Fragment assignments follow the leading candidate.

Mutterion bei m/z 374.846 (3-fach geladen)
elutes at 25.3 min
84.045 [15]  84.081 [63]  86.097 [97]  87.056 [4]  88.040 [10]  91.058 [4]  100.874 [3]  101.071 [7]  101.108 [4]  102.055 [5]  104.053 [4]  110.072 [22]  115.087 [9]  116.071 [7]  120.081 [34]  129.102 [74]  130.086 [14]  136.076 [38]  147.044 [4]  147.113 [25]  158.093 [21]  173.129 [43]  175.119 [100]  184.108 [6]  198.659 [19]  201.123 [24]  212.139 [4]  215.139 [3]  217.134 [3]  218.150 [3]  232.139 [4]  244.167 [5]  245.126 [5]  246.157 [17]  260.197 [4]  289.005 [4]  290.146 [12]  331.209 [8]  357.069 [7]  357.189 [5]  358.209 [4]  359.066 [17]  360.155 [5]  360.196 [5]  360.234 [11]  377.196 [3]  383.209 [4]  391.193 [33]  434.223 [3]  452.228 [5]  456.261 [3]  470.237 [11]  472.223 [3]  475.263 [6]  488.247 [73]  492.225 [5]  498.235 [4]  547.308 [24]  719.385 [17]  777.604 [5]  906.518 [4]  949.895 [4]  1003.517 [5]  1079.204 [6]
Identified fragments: 175.119: y(1) +R, 290.146: y(2) +D, 391.193: y(3) +T, 488.247: y(4) +P, 158.093: y(1)-17, 470.237: y(4)-18, 212.139: b(2)-64, 456.261: b(4)-64, 360.155: int. PFD, 84.081: immonium K-17, 88.040: immonium D, 101.108: immonium K, 104.053: immonium M, 120.081: immonium F
Suggested sequence: M(ox)KPFDPTDR
P(correct): 0.98
Mods: oxidation on M1
Calculated monoisotopic mass: 1121.5175 Da
Explained intensity: 38%
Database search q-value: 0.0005
Residues whose order the peaks leave open: M1-D5

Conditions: Organism of origin: Schistosoma mansoni. Adult worms perfused from mice at 45 days, fixed in RNAlater, microdissected; sonicated, RapiGest denaturation, reduction/alkylation, trypsin digestion; nano-LC-MS/MS DDA on Q Exactive HF, Orbitrap Fusion (CID/HCD) or Q Exactive (geLC). The sample: material: esophageal fragment; time: adult, 45 days after mouse infection. Proteins were subjected to digestion with trypsin.